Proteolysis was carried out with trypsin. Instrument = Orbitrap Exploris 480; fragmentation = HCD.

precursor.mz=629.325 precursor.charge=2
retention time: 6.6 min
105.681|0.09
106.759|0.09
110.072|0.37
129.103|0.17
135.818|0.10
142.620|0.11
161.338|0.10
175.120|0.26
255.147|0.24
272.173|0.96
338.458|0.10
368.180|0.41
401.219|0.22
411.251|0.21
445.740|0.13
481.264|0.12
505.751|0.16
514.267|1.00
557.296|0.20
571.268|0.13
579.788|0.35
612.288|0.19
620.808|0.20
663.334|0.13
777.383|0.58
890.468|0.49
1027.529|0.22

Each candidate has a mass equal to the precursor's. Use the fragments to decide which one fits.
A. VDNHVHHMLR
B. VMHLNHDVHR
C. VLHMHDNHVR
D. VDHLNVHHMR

(B)

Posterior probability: 99%
Marked peaks:
immonium H	110.07
y1	175.12
b3	368.18
y3	411.25
y7++	445.74
b4	481.26
y8-NH3++	505.75
y8++	514.27
y9++	579.79
precursor-NH3++	620.81
y5	663.33
y6	777.38
y7	890.47
y8	1027.53